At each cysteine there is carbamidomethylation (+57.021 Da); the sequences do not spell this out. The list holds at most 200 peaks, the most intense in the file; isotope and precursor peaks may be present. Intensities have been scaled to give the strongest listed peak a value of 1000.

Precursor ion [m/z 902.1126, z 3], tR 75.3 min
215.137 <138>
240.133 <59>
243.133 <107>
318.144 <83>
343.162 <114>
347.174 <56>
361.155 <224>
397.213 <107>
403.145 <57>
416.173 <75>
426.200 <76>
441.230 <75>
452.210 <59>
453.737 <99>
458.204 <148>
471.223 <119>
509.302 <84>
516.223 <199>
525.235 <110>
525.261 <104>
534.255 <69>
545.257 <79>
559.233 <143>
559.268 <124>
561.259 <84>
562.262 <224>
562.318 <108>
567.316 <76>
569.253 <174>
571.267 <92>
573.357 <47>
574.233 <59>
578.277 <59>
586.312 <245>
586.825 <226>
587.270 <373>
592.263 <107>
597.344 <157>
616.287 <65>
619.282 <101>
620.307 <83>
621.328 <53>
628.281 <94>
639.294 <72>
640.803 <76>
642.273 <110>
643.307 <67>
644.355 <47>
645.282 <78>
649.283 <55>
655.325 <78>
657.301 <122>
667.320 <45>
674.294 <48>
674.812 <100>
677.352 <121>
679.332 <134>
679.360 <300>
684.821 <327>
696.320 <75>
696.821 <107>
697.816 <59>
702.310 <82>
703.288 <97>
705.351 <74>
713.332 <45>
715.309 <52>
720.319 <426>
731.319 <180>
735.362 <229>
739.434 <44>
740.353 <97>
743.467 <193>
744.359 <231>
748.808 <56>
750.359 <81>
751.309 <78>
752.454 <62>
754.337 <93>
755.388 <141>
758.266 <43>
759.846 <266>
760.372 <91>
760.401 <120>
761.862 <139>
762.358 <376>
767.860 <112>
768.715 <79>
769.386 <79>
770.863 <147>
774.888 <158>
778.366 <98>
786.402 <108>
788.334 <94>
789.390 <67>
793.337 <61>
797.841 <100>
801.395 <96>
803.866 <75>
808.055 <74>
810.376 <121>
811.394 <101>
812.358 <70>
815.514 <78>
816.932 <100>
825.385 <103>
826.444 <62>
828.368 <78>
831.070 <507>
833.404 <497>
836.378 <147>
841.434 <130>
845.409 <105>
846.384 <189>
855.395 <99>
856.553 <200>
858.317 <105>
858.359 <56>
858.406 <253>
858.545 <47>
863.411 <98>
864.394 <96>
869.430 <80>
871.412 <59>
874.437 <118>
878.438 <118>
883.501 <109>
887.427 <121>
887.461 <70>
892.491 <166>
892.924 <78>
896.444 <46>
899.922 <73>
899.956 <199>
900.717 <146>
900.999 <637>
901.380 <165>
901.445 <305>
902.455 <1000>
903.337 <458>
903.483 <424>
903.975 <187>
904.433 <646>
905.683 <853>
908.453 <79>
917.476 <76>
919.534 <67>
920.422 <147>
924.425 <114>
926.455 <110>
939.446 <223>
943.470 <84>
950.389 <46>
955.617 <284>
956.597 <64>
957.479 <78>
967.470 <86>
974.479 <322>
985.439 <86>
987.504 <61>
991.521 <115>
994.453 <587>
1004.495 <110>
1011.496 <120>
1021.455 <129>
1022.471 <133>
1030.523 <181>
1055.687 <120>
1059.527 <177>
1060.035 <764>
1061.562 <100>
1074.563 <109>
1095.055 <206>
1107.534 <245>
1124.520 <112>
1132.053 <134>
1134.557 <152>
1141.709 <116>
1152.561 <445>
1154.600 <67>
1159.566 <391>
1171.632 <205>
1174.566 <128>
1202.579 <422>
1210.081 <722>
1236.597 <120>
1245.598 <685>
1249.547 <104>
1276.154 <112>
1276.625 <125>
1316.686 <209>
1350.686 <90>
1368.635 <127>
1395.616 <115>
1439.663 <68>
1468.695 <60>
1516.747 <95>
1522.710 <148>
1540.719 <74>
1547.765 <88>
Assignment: TLADN(+0.98)AGLNAMEIIAALYTGHGSGNTK (0.90)
PTMs: deamidation on N5; Formula: C115H186N32O41S; Calculated mass: 2703.3174 Da; Precursor mass error: -0.5 ppm; Backbone bonds with an ion: 11 of 26; Source protein: T-complex protein 1 subunit theta (CCT8, Q94K05); Species: Arabidopsis thaliana; Measured neutral mass: 2703.316 Da
Annotation:
- 215.137: b2
- 516.223: b5
- 545.257: y6-H2O
- 559.268: y11-NH3++
- 569.253: b6-H2O
- 587.270: b6
- 740.353: b8-NH3
- 858.406: y9
- 871.412: b9
- 896.444: precursor-NH3+++
- 908.453: y18-H2O++
- 917.476: y18++
- 924.425: b10-H2O
- 974.479: y19++
- 1021.455: y10
- 1059.527: y21++
- 1095.055: y22++
- 1134.557: y11
- 1152.561: y23++
- 1210.081: y24++
- 1236.597: y25-H2O++
- 1245.598: y25++
- 1276.625: y13

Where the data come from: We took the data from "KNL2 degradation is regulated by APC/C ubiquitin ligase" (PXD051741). In terms of species, the sample is from Arabidopsis thaliana. Proteolysis: trypsin. The experiment used maXis as its mass spectrometer.